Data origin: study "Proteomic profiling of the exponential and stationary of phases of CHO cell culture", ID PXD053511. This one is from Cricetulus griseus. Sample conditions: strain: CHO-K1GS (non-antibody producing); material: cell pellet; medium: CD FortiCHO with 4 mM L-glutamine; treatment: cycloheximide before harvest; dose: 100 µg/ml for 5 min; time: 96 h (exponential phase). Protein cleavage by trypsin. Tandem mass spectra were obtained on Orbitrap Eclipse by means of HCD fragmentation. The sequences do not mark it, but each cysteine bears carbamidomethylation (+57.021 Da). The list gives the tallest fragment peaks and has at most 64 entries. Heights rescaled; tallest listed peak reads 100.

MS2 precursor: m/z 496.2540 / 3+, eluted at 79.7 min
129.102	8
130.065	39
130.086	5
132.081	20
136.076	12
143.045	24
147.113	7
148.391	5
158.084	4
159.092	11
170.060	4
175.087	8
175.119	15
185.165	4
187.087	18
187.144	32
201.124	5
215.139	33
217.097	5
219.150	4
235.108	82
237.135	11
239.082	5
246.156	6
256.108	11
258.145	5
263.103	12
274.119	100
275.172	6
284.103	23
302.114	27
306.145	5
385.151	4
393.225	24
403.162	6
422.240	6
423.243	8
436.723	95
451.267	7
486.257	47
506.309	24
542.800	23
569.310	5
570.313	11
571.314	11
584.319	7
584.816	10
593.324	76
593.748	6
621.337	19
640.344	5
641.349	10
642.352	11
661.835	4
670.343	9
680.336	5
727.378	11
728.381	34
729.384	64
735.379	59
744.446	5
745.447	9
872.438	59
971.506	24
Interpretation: DWTLVHNDIFAR (confidence 0.99)
PTMs: none; Calculated mass: 1485.7365 Da; Bond coverage: 10 of 11; From protein: Protein FAM207A isoform X2 (Slx9, A0A8C2MAX8); Position in protein: 47-58; Organism: Cricetulus griseus; Measured neutral mass: 1485.740 Da; Residues whose order the peaks leave open: D1-W2
What each peak is: 175.119 [y1] | 246.156 [y2] | 393.225 [y3] | 506.309 [y4] | 621.337 [y5] | 735.379 [y6] | 872.438 [y7] | 436.723 [y7^2+] | 971.506 [y8] | 486.257 [y8^2+] | 542.800 [y9^2+] | 593.324 [y10^2+] | 302.114 [b2] | 403.162 [b3] | 584.319 [y10-18^2+] | 284.103 [b2-18] | 385.151 [b3-18] | 274.119 [a2] | 187.144 [TL-28 internal] | 215.139 [TL internal] | 237.135 [VH internal] | 451.267 [TLVH internal] | 159.092 [imm. W] | 584.816 [y10-18^2+ 13C]
Further peaks fit a co-eluting peptide: DFSAFFQK/2 at m/z 495.24, with 147.113 [y1] | 263.103 [b2] | 275.172 [y2] | 422.240 [y3] | 569.310 [y4] | 640.344 [y5] | 727.378 [y6]